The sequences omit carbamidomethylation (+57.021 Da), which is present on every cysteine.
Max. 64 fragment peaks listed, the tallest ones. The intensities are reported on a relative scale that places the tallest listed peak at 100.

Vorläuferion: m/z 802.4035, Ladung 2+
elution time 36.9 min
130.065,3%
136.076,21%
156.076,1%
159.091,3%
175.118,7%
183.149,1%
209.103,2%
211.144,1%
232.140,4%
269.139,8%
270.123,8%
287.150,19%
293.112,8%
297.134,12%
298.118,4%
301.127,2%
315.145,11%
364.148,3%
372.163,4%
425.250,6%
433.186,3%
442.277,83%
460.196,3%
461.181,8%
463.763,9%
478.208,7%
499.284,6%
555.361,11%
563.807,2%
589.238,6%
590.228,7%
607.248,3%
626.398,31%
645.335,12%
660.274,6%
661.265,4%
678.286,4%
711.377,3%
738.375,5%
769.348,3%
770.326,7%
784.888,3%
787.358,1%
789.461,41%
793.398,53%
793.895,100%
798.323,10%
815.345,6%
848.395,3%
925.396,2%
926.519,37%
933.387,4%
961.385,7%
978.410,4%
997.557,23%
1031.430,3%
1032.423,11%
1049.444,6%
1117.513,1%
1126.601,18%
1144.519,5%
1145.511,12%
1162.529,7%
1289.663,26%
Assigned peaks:
793.895,p-NH3^2
442.277,y4
793.398,p-H2O^2
789.461,y7
926.519,y8
626.398,y6
1289.663,y11
997.557,y9
136.076,immonium Y
287.150,a2
1126.601,y10
297.134,b2-H2O
1145.511,b9-NH3
645.335,y11^2
555.361,y5
1032.423,b8-NH3
315.145,b2
798.323,b6-NH3
463.763,y8^2
461.181,b3-NH3
293.112,int YE
961.385,b7-NH3
590.228,b4-NH3
1162.529,b9
175.118,y1
478.208,b3
425.250,y4-NH3
1049.444,b8
815.345,b6
589.238,b4-H2O
499.284,y9^2
660.274,b5-H2O
738.375,y12^2
1144.519,b9-H2O
232.140,y2
661.265,b5-NH3
978.410,b7
678.286,b5
298.118,b2-NH3
1031.430,b8-H2O
460.196,b3-H2O
364.148,int YEA
159.091,immonium W
607.248,b4
301.127,int HY
209.103,int AH
563.807,y10^2
183.149,int LP-CO
211.144,int LP
Sequence: QWYEAHYALPLGR, 99%
Elemental formula: C76H106N20O19
Mass error: -1.2 ppm
Explained intensity: 93%
Precursor neutral mass: 1602.792 Da

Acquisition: Salivary glands of four mature females per species dissected, sonicated in extraction buffer, centrifuged; reduced, alkylated, 2D Clean-Up Kit, in-solution trypsin digestion; nanoLC-ESI Q Exactive Plus, positive mode. Digest: trypsin. Mass spectrometer used: Q Exactive Plus.